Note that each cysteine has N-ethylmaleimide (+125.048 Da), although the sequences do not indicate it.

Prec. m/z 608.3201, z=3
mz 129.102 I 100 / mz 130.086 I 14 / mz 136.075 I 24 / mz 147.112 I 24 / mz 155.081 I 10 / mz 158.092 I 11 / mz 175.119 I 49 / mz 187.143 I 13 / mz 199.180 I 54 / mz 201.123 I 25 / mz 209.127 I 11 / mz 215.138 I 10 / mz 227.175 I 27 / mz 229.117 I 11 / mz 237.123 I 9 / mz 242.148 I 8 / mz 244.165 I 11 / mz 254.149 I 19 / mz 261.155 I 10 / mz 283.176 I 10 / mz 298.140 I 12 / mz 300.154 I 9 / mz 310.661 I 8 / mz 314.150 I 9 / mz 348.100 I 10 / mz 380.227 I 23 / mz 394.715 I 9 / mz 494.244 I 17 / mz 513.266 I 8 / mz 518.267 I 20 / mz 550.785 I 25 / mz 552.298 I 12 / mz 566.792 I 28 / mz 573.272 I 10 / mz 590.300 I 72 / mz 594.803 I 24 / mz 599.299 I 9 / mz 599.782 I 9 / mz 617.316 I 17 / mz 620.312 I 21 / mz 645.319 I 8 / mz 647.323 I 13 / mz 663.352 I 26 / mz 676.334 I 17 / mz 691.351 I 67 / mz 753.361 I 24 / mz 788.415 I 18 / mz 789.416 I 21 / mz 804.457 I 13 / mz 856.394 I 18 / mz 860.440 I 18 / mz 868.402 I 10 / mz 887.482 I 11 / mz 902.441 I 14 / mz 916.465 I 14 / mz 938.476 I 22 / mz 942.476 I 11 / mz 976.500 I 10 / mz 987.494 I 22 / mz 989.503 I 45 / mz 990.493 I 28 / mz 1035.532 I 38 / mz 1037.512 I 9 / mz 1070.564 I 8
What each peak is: 136.075 (imm. Y) | 158.092 (y1-NH3) | 175.119 (y1) | 283.176 (internal-PGK) | 310.661 (b5^2) | 380.227 (internal-PPGK) | 518.267 (y9^2) | 566.792 (y10^2) | 573.272 (y5-NH3) | 590.300 (y5) | 617.316 (b11^2) | 620.312 (b5) | 663.352 (a6) | 691.351 (b6) | 753.361 (y6) | 788.415 (b7) | 938.476 (y8) | 942.476 (b9) | 1035.532 (y9) | 1070.564 (b10)
Candidate sequences:
#1 SRFQTAPPGKYPNGFR	90%
Formula: C83H123N25O22
Cleavages seen: 8 of 15
Protein match: Mitochondrial carnitine/acylcarnitine carrier protein (Slc25a20, P97521)
Location: 235-250
Measured neutral mass: 1821.938 Da

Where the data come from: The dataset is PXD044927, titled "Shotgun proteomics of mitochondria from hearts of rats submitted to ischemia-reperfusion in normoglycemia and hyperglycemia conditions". Material from Rattus norvegicus was analysed. Experimental condition: material: cardiac mitochondria; treatment: ex vivo ischemia-reperfusion; medium: hyperglycemic Krebs-Henseleit buffer. The enzyme used for digestion was trypsin. The peptides were measured on Q Exactive HF.